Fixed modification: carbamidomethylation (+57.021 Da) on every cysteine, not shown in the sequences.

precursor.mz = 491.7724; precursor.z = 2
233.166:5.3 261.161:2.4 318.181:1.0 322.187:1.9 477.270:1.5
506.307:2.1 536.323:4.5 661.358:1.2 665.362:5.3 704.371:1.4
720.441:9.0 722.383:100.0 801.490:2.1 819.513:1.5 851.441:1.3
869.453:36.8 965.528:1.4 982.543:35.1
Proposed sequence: LFGEK[hydroxyisobutyryl]FR (confidence 0.90)
Modifications: hydroxyisobutyrylation on K5 | Share of listed intensity explained: 92% | Cleavages seen: 5 of 6 | Protein match: Leukotriene A-4 hydrolase (Lta4h, P24527) | Protein positions: 333-339 | Species: Mus musculus | Precursor neutral mass: 981.530 Da
What each peak is: 322.187: y2, 536.323: y3, 665.362: y4, 722.383: y5, 869.453: y6, 261.161: b2, 318.181: b3, 661.358: b5, 704.371: y5-H2O, 851.441: y6-H2O, 233.166: a2, 982.543: prec

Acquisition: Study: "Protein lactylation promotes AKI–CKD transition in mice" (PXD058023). The sample originates from Mus musculus. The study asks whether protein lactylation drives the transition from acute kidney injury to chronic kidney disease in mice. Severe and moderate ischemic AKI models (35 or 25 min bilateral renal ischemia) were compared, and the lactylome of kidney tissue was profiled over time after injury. Sample conditions: material: kidney. The digest was prepared with trypsin. The instrument was timsTOF Pro. Note that fragments of known charge are reported as if singly charged.